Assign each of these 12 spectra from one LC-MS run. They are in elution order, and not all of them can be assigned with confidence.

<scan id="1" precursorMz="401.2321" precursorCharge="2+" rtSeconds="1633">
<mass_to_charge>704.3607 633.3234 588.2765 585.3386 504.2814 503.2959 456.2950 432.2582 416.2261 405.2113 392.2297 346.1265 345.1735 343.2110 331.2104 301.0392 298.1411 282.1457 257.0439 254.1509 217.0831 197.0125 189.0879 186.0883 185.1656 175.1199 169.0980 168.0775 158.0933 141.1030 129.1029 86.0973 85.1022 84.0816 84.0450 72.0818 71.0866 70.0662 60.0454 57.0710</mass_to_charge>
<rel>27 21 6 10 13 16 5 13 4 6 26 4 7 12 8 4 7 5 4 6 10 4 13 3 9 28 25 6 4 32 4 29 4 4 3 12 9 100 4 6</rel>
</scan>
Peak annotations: 175.12 = y1; 331.21 = y3; 432.26 = y4; 503.30 = y5; 186.09 = b2; 168.08 = b2-H2O; 282.15 = b3-NH3; 158.09 = a2; 392.23 = precursor-H2O++; 72.08 = imm(V); 84.05 = imm(Q-NH3); 86.10 = imm(L/I)
Likeliest peptide: QGIATGVR
Conf.: fairly high

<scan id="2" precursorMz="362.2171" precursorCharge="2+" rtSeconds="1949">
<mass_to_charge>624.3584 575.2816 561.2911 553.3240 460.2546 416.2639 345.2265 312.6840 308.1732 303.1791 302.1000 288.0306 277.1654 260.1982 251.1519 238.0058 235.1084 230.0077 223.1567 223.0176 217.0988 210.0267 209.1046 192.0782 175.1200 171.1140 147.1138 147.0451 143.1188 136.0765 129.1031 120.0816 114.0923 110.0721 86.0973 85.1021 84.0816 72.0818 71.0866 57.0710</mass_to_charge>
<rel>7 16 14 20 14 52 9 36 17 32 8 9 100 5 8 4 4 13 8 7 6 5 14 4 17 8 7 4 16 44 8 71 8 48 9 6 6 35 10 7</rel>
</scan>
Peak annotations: none made
Likeliest peptide: not identified

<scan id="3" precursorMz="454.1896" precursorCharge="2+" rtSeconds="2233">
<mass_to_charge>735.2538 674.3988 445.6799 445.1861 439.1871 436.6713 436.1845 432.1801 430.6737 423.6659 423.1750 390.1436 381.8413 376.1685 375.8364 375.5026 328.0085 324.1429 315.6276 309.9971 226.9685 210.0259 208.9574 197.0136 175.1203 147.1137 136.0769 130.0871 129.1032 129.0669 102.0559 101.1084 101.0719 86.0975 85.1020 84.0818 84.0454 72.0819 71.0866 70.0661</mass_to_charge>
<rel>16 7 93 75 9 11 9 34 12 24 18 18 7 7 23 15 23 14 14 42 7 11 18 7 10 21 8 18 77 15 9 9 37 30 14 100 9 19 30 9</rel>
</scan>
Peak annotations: none made
Likeliest peptide: no confident match

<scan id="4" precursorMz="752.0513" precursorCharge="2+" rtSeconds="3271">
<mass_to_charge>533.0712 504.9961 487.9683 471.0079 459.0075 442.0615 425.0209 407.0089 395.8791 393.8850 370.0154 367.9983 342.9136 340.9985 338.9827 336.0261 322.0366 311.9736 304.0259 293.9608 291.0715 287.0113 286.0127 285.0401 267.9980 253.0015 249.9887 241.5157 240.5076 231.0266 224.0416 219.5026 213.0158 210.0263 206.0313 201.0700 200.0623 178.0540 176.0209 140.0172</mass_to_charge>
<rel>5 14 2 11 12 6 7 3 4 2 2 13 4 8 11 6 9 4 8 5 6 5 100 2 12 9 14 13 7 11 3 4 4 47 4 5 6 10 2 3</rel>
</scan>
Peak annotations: none made
Likeliest peptide: no confident match

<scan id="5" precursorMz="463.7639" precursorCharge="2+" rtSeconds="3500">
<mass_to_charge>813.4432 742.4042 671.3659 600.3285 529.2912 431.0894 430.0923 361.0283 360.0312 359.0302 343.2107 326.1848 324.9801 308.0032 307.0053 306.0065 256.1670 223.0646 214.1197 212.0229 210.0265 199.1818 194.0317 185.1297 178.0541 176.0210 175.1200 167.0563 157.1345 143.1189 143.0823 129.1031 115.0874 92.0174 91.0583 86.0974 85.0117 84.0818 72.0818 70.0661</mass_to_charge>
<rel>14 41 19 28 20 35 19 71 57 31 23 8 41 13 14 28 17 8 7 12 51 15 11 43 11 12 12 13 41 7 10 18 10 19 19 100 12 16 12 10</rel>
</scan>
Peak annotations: 175.12 = y1; 671.37 = y5; 742.40 = y6; 813.44 = y7; 185.13 = b2; 256.17 = b3; 157.13 = a2; 70.07 = imm(P); 86.10 = imm(L/I)
Likeliest peptide: IAANPERR
Conf.: very low

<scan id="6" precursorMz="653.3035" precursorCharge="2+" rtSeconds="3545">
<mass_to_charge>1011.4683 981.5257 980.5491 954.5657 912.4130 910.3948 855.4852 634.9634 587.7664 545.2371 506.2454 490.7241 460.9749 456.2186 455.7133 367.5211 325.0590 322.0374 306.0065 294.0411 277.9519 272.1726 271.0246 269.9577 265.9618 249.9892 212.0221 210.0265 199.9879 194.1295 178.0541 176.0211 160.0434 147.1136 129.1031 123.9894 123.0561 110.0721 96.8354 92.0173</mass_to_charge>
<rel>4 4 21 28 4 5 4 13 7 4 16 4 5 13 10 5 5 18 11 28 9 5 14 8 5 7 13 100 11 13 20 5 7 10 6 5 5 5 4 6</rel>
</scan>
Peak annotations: none made
Likeliest peptide: none found

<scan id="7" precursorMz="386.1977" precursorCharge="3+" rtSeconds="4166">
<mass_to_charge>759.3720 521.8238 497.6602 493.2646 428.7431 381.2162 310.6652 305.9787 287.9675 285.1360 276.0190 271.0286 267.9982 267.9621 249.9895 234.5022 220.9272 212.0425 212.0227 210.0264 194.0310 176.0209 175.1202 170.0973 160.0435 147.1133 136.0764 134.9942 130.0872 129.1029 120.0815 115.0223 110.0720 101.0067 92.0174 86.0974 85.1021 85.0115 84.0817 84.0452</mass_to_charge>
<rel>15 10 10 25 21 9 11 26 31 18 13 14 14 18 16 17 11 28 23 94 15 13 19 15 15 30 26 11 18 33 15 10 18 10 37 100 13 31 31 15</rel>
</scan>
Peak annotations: 147.11 = y1; 381.22 = y3; 759.37 = y6; 129.10 = y1-H2O; 130.09 = y1-NH3; 84.05 = imm(Q-NH3); 84.08 = imm(K-NH3); 86.10 = imm(L/I); 110.07 = imm(H); 120.08 = imm(F); 136.08 = imm(Y)
Likeliest peptide: LFHSYQAYK
Conf.: low

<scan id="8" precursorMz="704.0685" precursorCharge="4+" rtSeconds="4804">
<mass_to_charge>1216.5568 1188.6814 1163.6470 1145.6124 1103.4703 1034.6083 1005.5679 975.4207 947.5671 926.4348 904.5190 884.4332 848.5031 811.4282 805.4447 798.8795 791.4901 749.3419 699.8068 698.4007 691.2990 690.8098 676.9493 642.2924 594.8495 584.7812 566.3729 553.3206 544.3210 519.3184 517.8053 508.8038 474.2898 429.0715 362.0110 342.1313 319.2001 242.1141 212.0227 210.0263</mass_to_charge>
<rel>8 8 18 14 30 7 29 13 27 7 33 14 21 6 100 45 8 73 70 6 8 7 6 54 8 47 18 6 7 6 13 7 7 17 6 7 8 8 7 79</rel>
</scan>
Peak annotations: none made
Likeliest peptide: not identified

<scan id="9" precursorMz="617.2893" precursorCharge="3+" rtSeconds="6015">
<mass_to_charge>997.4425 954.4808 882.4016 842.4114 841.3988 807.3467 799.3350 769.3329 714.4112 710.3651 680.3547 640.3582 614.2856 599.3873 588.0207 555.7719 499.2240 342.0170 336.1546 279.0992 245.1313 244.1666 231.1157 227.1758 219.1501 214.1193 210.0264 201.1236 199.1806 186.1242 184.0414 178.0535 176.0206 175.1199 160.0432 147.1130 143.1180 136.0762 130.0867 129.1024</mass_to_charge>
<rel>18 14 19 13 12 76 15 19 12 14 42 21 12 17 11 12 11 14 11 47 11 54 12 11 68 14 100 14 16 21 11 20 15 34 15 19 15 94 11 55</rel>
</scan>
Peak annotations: 175.12 = y1; 680.35 = y6; 882.40 = y8; 997.44 = y9; 499.22 = y9++; 555.77 = y10++; 219.15 = a2
Likeliest peptide: FVQFSMLDSDGPVHDR
Conf.: fairly high

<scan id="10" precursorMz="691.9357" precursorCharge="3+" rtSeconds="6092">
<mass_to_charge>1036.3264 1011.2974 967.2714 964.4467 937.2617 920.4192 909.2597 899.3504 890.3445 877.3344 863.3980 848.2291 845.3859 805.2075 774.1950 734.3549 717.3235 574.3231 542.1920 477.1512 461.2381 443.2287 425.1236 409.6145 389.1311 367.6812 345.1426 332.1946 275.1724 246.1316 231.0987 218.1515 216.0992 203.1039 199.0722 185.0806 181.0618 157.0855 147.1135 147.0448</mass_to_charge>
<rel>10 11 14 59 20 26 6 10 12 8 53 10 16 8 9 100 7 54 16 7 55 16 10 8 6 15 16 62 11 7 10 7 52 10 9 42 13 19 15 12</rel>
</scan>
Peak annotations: none made
Likeliest peptide: unknown

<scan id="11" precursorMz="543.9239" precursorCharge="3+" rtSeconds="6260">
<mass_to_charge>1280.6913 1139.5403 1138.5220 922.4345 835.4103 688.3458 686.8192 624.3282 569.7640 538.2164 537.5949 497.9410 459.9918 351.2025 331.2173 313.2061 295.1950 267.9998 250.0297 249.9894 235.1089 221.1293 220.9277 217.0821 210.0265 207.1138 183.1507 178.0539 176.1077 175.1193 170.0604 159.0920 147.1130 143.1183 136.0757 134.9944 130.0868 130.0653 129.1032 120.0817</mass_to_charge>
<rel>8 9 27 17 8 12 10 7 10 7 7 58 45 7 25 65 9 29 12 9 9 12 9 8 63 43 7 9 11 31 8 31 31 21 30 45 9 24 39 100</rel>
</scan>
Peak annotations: 147.11 = y1; 351.20 = y3; 176.11 = y3++; 688.35 = y6; 835.41 = y7; 922.43 = y8; 1138.52 = y10; 569.76 = y10++; 686.82 = y12++; 129.10 = y1-H2O; 130.09 = y1-NH3; 120.08 = imm(F)
Likeliest peptide: SGISFSESFAEHGFK
Conf.: high

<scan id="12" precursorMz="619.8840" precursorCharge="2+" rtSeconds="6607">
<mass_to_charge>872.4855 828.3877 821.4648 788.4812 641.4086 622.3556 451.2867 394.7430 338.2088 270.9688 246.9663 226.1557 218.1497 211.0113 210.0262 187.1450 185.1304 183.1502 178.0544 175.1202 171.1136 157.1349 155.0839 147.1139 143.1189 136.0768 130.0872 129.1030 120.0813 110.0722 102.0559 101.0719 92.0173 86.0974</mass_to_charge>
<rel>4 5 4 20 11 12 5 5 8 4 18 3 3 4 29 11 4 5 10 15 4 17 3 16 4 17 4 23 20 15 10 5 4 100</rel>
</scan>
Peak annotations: 147.11 = y1; 218.15 = y2; 641.41 = y6; 788.48 = y7; 394.74 = y7++; 338.21 = b3; 451.29 = b4; 129.10 = y1-H2O; 130.09 = y1-NH3; 157.13 = IA-CO internal; 185.13 = IA internal; 86.10 = imm(L/I); 101.07 = imm(Q); 120.08 = imm(F)
Likeliest peptide: (pyro)-QLLLFGRPIAK
Conf.: medium

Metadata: The enzyme used for digestion was trypsin. Mass spectrometer used: Q Exactive.